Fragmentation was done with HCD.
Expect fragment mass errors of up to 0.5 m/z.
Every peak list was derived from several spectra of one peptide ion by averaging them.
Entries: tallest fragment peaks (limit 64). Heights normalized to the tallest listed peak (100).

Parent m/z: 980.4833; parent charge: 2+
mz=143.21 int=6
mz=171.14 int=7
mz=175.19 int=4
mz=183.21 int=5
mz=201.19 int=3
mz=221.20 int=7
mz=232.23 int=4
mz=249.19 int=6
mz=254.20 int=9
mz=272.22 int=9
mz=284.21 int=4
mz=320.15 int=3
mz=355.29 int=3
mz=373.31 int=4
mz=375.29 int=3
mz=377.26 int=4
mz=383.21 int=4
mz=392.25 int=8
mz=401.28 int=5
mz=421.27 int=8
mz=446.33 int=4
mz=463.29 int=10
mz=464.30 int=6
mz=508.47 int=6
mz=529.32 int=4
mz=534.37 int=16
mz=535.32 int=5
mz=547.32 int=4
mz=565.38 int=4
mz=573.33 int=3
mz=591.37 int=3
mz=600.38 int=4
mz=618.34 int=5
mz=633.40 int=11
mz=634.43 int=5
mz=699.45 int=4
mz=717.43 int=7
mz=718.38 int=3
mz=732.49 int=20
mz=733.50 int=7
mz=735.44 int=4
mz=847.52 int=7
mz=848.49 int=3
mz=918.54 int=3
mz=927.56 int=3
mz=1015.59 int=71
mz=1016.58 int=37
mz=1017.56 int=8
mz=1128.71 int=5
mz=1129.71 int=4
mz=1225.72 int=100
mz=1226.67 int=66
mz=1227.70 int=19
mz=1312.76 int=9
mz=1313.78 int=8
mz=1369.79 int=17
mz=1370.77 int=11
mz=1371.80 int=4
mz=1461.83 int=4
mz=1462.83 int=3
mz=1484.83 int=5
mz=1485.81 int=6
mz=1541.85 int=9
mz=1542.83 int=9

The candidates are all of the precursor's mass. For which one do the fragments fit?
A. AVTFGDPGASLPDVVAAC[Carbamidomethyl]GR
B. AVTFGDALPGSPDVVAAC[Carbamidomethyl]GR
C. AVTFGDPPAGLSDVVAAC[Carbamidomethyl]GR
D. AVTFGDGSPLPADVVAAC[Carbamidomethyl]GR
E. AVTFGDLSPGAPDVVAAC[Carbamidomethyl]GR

Best fit: D

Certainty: very strong
Peaks accounted for: 143.21 -> a2; 171.14 -> b2; 175.19 -> y1; 232.23 -> y2; 254.20 -> b3-H2O; 272.22 -> b3; 375.29 -> y3-NH3; 392.25 -> y3; 401.28 -> b4-H2O; 446.33 -> y4-NH3; 463.29 -> y4; 508.47 -> y10++; 534.37 -> y5; 535.32 -> y5 iso1; 573.33 -> b6-H2O; 591.37 -> b6; 633.40 -> y6; 634.43 -> y6 iso1; 717.43 -> b8-H2O; 732.49 -> y7; 733.50 -> y7 iso1; 735.44 -> b8; 847.52 -> y8; 848.49 -> y8 iso1; 918.54 -> y9; 927.56 -> b10-H2O; 1015.59 -> y10; 1016.58 -> y10 iso1; 1128.71 -> y11; 1129.71 -> y11 iso1; 1225.72 -> y12; 1226.67 -> y12 iso1; 1312.76 -> y13; 1313.78 -> y13 iso1; 1369.79 -> y14; 1370.77 -> y14 iso1; 1484.83 -> y15; 1485.81 -> y15 iso1; 1541.85 -> y16; 1542.83 -> y16 iso1